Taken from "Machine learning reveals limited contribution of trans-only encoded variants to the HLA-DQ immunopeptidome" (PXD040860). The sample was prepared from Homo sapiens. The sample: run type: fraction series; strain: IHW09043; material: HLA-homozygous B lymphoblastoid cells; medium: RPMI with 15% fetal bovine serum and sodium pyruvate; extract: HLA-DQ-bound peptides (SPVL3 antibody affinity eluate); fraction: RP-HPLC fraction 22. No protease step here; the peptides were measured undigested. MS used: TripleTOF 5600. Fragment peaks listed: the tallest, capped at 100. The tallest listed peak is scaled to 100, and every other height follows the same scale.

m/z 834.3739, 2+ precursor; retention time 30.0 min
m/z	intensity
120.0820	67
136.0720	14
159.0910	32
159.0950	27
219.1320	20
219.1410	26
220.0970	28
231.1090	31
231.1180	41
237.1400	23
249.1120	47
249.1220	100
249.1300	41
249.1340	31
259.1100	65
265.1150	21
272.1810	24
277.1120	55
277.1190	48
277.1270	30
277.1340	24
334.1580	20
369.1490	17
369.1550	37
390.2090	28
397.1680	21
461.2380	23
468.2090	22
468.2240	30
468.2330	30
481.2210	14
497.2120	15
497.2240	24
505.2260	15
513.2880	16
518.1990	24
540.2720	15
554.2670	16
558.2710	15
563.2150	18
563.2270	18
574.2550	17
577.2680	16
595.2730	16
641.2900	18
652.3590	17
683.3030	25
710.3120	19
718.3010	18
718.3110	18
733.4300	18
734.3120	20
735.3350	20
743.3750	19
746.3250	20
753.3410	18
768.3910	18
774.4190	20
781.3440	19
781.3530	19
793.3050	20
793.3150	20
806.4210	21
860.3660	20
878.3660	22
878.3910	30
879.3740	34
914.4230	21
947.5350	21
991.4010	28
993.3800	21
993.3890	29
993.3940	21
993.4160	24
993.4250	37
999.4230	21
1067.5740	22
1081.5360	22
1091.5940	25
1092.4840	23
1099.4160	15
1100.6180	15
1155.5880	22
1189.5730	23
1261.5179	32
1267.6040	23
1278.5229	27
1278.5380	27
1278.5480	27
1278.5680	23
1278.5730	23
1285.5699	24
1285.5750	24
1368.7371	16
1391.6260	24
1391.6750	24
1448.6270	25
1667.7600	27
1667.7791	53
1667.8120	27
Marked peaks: immonium F (120.0820); immonium W (159.0910); y2 (220.0970); a2 (249.1220); b2-H2O (259.1100); b2 (277.1190); b3 (390.2090); b4-H2O (558.2710); y6 (734.3120); y8-H2O (860.3660); y8 (878.3660); y9 (993.3890); y11-NH3 (1261.5179); y11 (1278.5380); b11 (1285.5750); y12 (1391.6260); b12 (1448.6270)
Candidates, best first:
* EFIWVDGSHVDYSN - confident
Modifications: none
Theoretical neutral mass: 1666.7264 Da
Precursor error: +4.1 ppm
Share of listed intensity explained: 24%
Bond coverage: 7 of 13
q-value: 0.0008
Taxon: Homo sapiens
Observed mass: 1666.733 Da